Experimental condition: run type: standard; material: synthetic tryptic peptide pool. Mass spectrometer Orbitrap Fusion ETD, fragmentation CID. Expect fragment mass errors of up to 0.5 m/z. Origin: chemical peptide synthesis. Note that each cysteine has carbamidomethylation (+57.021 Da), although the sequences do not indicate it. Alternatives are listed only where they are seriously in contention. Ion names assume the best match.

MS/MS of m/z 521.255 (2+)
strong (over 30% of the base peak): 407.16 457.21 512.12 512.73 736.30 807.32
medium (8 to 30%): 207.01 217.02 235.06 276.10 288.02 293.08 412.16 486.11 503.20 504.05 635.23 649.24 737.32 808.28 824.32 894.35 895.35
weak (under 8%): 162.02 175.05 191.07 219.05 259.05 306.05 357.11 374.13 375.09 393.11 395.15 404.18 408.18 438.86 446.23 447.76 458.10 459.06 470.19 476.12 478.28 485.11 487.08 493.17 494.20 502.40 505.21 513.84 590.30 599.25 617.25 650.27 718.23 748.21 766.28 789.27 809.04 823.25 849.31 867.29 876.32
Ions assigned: 175.05 y_1, 207.01 a_2, 217.02 b_2-H2O, 235.06 b_2, 259.05 y_2-NH3, 276.10 y_2, 288.02 b_3-H2O, 306.05 b_3, 375.09 b_4-H2O, 393.11 b_4, 404.18 y_7++, 407.16 y_3, 408.18 y_3 isotope, 503.20 y_4-NH3, 512.12 precursor-H2O++, 617.25 b_6-H2O, 635.23 b_6, 649.24 y_5, 650.27 y_5 isotope, 718.23 y_6-H2O, 736.30 y_6, 737.32 y_6 isotope, 748.21 b_7-H2O, 766.28 b_7, 789.27 y_7-H2O, 807.32 y_7, 808.28 y_7 isotope, 849.31 b_8-H2O, 867.29 b_8, 876.32 y_8-H2O, 894.35 y_8, 895.35 y_8 isotope
Peptide: FSASELMTR
Chance of being right: 99%
Close rivals: none
PTMs: none; Intensity explained: 71%; Backbone bonds with an ion: 7 of 8; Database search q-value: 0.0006; Neutral mass: 1040.495 Da; Stretches of unproven order: E5-L6